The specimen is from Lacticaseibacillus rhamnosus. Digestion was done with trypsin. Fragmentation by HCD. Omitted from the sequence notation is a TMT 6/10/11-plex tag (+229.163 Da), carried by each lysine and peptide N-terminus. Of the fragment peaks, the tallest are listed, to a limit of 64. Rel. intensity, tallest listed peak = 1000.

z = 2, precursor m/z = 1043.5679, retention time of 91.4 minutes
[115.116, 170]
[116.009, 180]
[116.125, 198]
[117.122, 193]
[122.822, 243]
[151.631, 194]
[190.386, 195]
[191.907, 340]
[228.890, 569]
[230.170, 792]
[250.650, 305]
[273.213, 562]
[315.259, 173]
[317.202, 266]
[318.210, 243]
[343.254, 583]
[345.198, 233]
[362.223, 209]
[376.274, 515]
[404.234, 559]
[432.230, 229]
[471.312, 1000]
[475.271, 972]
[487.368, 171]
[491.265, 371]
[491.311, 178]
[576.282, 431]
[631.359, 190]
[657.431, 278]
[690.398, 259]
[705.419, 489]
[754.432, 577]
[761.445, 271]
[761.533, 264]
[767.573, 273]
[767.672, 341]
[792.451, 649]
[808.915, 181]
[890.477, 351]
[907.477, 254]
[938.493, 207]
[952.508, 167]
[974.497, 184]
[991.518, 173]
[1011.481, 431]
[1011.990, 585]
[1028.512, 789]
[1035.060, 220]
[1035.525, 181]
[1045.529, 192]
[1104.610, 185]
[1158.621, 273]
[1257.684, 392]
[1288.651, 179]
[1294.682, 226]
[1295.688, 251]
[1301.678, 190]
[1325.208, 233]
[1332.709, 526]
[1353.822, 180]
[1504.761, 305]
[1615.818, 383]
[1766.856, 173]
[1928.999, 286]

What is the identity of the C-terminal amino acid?
Lysine, symbol K.

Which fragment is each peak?
- y1 +K, 376.274
- y4 +PMT, 705.419
- y5 +S, 792.451
- y6 +D, 907.477
- y10, 1332.709
- y13 +PGE, 1615.818
- b1 +L, 343.254
- b2 +Q, 471.312
- b5 +PGE, 754.432
- b10, 1294.682
- a1, 315.259
- precursor-NH3++, 1035.060
- intact tag, 230.170
- b10 isotope, 1295.688

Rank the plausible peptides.
LQPGEPTQVDSPMTK [firm]

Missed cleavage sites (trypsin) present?
Zero missed sites.

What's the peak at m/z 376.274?
m/z: 376.274 | Ion: y1 | Description: the last residue (K), charge 1+

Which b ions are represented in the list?
b1, b2, b5 and b10.